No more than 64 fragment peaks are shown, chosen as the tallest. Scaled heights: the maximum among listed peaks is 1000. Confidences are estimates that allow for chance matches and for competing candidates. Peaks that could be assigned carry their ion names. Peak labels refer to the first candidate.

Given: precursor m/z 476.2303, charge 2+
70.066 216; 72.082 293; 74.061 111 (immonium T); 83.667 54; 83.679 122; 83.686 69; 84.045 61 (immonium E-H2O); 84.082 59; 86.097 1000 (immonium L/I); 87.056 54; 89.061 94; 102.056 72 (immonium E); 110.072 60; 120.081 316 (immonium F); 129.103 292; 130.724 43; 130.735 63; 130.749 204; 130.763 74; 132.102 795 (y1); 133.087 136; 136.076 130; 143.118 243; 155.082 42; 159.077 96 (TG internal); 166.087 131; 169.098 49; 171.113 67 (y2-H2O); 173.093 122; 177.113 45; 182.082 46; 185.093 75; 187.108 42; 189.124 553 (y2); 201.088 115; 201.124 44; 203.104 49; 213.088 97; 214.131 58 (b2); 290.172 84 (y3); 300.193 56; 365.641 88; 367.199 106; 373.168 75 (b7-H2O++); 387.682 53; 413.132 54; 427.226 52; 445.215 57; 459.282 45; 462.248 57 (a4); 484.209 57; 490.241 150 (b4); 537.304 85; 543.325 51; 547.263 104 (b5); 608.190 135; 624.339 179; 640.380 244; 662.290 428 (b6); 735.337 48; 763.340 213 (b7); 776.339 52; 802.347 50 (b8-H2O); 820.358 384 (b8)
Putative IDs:
* GRFEGDTGL - 0.99
PTMs: none
Molecular formula: C40H62N12O15
Precursor error: +0.3 ppm
Bonds covered: 6 of 8
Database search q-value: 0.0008
Source protein: Transcription elongation factor SPT5 (SUPT5H, O00267)
Location: 483-491
Protein's organism: Homo sapiens
Observed mass: 950.446 Da
Stretches of unproven order: G1-R2, F3-E4

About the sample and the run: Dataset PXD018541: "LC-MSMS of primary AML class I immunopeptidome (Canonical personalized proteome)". Taxon: Homo sapiens. Sample details: material: xenograft tumor from NSG mouse; clinical group: acute myeloid leukemia; extract: MHC class I peptides. The peptides were measured without protease digestion. What were the spectra measured on? Q Exactive HF.